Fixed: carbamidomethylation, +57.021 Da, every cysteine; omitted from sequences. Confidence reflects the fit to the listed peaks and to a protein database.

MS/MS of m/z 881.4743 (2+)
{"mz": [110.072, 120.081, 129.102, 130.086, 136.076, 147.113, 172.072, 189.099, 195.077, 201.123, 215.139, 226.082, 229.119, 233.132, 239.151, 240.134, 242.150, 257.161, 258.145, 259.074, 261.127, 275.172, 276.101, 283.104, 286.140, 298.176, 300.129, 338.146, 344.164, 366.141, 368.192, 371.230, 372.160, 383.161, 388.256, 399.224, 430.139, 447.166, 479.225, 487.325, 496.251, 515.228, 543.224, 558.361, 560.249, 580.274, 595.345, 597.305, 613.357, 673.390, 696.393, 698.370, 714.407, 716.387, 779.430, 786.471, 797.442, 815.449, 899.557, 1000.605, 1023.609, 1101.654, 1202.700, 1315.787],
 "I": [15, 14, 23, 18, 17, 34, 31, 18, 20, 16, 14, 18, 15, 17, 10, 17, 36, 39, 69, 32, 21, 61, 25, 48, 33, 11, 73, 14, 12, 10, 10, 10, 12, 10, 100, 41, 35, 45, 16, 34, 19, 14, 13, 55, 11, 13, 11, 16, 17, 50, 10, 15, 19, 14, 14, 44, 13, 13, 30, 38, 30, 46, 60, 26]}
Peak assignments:
- 147.11: y(1)
- 275.17: y(2)
- 388.26: y(3)
- 487.33: y(4)
- 558.36: y(5)
- 673.39: y(6)
- 786.47: y(7)
- 899.56: y(8)
- 1000.61: y(9)
- 1101.65: y(10)
- 1202.70: y(11)
- 1315.79: y(12)
- 172.07: b(2)
- 300.13: b(3)
- 447.17: b(4)
- 560.25: b(5)
- 129.10: y(1)-H2O
- 130.09: y(1)-NH3
- 257.16: y(2)-H2O
- 258.15: y(2)-NH3
- 371.23: y(3)-NH3
- 283.10: b(3)-NH3
- 430.14: b(4)-NH3
- 496.25: b(5)-CH4SO
- 543.22: b(5)-NH3
- 201.12: int ID-CO
- 215.14: int LT
- 229.12: int ID
- 233.13: int M(ox)L-CO
- 242.15: int IQ
- 261.13: int M(ox)L
- 276.10: int QM(ox)
- 286.14: int DAV
- 399.22: int IDAV
ID: GNQM(ox)LTTTLIDAVIQK 99%
Modifications: oxidation on M4
Molecular formula: C75H132N20O26S
Error: -0.1 ppm
Bonds covered: 14 of 15
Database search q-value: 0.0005
Observed mass: 1760.934 Da

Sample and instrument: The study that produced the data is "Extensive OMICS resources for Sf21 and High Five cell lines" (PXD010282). Species in the dataset: Spodoptera frugiperda and Trichoplusia ni. Conditions of this sample: strain: Sf21; material: cells; extract: tryptic peptides, high pH reversed-phase prefractionated; method: MaxQuant Andromeda peak list, HCD FTMS. The digestion used trypsin. Charge deconvolution was applied to those fragments whose charge was readable.